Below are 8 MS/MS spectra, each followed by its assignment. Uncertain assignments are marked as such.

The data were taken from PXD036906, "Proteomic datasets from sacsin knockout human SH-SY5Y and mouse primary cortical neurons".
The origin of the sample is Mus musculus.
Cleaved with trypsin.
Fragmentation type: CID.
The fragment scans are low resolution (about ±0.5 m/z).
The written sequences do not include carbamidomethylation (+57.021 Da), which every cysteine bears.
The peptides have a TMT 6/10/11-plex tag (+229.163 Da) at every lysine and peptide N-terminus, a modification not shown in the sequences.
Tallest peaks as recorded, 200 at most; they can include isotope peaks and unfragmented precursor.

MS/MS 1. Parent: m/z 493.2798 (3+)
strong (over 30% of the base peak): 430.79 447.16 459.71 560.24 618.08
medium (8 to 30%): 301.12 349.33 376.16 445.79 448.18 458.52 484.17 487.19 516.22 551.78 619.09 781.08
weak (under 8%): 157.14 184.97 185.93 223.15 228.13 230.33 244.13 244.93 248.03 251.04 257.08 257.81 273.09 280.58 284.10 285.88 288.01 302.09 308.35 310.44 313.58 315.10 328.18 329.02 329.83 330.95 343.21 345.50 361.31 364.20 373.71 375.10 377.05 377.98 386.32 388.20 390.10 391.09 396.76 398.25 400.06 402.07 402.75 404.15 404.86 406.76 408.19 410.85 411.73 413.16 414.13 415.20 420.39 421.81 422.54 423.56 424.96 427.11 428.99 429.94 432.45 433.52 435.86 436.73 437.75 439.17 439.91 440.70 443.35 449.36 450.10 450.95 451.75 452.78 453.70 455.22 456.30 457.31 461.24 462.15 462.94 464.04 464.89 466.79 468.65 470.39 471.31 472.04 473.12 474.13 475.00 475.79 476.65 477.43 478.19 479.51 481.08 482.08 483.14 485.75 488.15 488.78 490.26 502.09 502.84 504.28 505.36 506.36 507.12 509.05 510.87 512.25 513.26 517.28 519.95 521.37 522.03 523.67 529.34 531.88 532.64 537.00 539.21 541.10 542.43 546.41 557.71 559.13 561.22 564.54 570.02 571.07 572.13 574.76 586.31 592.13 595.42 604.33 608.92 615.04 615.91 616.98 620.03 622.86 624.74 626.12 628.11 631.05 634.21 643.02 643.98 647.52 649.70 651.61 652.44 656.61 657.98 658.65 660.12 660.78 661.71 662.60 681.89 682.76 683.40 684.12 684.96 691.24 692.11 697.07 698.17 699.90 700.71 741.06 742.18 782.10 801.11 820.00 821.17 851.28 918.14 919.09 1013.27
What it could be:
1. LCDYHLAK	very likely
Formula: C61[13C]8H110N14[15N]2O17S
Precursor mass error: +0.7 ppm
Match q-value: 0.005
Ions assigned: 430.79 y(5)²⁺, 618.08 b(3), 459.71 b(5)²⁺, 447.16 y(2), 560.24 y(3), 516.22 b(6)²⁺, 487.19 precursor-H2O³⁺, 619.09 b(3)+i, 376.16 y(1), 349.33 y(4)²⁺, 551.78 b(7)²⁺, 448.18 y(2)+i, 561.22 y(3)+i, 377.05 y(1)+i

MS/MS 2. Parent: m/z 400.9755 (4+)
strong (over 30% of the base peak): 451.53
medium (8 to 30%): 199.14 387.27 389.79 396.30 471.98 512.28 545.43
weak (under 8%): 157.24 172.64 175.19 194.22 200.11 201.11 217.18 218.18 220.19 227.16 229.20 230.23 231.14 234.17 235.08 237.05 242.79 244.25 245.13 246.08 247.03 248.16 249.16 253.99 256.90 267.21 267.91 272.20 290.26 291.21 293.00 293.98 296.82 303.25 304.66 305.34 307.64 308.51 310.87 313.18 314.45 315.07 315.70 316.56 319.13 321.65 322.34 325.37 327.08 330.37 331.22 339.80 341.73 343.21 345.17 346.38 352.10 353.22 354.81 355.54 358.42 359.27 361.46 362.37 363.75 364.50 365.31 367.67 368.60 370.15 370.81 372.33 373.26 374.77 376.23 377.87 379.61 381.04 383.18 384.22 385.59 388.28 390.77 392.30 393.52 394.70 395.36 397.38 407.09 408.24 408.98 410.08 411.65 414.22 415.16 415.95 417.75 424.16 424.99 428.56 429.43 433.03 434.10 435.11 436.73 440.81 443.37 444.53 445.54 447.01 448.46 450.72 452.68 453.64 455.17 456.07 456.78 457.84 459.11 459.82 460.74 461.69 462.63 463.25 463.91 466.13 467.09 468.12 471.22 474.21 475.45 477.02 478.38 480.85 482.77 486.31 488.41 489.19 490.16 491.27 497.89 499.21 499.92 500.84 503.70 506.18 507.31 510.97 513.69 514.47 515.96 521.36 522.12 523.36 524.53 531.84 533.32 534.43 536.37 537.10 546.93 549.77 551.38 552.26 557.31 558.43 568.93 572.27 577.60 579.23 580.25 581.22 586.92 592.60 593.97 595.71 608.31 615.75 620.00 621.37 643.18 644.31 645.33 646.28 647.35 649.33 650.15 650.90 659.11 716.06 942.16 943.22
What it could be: no peptide assigned

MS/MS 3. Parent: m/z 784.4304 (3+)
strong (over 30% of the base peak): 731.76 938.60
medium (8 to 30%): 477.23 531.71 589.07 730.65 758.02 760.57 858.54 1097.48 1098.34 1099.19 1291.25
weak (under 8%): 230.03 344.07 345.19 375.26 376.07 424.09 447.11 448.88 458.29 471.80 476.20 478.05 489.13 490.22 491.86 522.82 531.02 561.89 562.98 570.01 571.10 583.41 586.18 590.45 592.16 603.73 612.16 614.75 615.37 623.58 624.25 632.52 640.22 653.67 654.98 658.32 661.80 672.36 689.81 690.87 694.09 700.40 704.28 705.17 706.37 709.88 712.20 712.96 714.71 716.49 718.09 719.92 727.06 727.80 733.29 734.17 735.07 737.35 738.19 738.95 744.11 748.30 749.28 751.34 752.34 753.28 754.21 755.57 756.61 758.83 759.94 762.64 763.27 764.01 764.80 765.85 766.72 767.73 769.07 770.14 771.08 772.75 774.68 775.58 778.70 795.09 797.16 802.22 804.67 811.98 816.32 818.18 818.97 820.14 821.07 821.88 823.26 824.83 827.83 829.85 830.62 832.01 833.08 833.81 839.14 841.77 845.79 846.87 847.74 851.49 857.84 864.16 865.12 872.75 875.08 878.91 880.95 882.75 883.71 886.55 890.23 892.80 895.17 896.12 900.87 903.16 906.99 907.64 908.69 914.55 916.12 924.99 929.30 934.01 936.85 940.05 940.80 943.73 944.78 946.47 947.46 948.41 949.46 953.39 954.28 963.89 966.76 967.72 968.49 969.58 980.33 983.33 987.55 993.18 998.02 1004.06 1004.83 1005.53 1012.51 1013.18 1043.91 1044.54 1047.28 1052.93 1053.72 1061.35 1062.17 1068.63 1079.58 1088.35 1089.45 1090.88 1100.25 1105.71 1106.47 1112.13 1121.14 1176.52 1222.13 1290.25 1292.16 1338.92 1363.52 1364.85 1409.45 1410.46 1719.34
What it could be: no peptide assigned

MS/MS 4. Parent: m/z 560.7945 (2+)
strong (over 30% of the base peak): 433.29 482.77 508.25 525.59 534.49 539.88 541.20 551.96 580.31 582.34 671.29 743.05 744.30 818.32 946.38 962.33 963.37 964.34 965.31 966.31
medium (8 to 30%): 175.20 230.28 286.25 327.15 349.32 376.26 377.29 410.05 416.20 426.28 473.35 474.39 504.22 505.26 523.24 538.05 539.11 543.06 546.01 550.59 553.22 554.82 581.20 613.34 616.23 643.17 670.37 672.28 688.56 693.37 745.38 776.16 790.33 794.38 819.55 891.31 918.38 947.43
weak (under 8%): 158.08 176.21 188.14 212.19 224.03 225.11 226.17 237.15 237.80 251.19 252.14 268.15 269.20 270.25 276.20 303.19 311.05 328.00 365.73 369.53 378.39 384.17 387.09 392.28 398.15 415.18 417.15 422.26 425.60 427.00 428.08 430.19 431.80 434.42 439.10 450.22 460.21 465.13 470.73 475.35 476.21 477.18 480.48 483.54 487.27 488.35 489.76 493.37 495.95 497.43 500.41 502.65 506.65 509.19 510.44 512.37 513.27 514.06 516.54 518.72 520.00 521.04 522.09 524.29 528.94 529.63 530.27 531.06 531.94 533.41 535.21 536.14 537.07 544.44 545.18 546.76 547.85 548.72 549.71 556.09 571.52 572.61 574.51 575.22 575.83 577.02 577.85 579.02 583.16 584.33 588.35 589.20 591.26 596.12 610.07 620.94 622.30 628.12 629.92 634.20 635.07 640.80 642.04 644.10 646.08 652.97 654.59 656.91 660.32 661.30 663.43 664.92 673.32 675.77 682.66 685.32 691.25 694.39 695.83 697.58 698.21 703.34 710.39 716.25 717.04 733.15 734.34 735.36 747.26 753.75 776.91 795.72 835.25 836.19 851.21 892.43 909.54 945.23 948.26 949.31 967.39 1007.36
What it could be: no peptide assigned

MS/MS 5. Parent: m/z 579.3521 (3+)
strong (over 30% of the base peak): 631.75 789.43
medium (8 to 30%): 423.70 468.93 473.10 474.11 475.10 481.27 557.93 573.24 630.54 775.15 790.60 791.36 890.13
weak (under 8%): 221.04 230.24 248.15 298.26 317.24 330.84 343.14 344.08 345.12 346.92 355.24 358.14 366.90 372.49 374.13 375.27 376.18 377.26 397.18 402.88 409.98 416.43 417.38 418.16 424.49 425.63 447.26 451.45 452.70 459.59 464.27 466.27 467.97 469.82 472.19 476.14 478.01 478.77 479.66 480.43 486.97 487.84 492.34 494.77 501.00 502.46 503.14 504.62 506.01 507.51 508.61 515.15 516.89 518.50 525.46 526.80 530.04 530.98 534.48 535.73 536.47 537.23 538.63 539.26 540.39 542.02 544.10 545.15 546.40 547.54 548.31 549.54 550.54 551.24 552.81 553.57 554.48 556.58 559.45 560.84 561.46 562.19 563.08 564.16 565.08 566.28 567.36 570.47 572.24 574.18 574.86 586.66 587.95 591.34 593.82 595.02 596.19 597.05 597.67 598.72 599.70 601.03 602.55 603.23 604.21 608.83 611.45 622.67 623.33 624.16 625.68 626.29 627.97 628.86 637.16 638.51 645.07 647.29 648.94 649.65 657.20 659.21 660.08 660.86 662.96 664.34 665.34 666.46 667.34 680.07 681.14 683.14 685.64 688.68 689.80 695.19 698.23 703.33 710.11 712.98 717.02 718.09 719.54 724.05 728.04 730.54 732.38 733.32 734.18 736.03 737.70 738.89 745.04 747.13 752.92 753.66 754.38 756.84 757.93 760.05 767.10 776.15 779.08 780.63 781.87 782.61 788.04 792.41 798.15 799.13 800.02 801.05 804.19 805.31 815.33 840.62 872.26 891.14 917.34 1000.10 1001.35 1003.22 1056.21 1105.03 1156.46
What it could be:
1. STIEDDLKK	likely
Ions assigned: 423.70 y(3)²⁺, 481.27 y(4)²⁺, 573.24 precursor-H2O³⁺, 890.13 b(6), 775.15 b(5), 376.18 y(1), 891.14 b(6)+i, 538.63 y(5)²⁺, 733.32 y(2), 776.15 b(5)+i, 377.26 y(1)+i

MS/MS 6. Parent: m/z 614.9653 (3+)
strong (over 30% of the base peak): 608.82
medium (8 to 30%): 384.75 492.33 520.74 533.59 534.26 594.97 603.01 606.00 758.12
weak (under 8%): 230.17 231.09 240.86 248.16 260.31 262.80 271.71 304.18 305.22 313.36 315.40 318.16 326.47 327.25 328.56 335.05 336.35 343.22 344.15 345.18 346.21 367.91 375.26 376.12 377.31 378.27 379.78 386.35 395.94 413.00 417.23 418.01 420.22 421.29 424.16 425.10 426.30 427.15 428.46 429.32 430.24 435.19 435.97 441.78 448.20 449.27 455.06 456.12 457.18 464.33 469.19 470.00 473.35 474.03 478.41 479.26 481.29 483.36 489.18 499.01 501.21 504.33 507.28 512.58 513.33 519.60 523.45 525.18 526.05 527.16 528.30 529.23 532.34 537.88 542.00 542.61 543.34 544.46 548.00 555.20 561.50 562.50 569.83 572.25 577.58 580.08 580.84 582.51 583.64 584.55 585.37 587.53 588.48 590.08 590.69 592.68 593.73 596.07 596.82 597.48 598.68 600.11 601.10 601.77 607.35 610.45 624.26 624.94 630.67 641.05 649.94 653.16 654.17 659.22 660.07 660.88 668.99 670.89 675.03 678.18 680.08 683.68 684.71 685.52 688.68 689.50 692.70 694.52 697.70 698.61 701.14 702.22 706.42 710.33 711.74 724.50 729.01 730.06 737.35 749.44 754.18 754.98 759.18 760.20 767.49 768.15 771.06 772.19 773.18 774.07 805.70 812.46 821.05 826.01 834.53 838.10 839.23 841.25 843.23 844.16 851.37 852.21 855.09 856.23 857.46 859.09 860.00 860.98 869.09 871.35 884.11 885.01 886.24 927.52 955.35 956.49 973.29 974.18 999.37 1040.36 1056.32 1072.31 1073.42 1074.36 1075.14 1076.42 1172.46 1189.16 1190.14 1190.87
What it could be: unassigned

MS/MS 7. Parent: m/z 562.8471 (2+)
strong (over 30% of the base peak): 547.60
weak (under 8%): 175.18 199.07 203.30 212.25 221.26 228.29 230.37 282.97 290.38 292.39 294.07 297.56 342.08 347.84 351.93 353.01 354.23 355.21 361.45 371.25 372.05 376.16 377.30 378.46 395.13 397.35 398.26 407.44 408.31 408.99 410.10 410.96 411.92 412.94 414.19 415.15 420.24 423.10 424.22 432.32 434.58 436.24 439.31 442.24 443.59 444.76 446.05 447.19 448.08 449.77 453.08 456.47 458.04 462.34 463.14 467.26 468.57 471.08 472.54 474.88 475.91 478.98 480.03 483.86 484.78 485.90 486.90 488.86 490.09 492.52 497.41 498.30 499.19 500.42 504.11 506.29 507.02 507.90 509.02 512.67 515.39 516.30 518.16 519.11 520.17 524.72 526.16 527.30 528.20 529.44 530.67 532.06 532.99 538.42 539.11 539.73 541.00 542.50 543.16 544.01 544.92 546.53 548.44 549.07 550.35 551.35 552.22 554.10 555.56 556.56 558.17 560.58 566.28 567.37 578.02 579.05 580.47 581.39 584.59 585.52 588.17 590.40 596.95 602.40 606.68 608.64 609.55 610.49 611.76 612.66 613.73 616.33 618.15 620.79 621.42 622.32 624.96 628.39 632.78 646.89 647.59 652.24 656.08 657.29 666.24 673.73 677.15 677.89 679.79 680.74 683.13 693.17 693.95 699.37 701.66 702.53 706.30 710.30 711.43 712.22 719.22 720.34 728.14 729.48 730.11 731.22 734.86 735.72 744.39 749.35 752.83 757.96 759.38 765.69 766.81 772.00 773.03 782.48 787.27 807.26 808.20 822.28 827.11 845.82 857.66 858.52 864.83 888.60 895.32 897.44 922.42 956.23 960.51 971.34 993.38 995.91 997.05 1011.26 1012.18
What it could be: no peptide assigned

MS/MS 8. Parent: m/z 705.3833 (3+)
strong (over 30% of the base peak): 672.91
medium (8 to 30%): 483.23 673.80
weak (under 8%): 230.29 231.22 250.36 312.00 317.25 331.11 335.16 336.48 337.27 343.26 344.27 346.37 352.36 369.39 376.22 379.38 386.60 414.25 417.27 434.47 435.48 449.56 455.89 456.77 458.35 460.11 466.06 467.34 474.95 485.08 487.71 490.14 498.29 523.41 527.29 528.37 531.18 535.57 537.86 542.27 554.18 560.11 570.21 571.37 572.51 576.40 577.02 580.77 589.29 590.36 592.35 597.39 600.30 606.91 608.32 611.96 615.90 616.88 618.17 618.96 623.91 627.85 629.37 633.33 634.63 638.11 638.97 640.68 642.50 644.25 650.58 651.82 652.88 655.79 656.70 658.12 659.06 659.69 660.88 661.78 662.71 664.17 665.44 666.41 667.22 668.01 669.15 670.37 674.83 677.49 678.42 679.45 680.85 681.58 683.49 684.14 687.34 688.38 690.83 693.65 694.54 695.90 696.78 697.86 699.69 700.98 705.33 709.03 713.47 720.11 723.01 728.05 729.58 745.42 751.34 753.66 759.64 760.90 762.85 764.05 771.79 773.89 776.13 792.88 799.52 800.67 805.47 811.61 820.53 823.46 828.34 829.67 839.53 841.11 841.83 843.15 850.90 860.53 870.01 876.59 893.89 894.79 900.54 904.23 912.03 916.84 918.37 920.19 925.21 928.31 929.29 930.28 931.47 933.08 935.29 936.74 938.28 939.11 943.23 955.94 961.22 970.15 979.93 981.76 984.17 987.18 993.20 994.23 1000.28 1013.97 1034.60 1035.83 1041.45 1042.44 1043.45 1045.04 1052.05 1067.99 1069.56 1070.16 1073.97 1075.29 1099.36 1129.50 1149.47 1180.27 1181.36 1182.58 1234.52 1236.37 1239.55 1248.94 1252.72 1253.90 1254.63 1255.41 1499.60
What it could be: not identified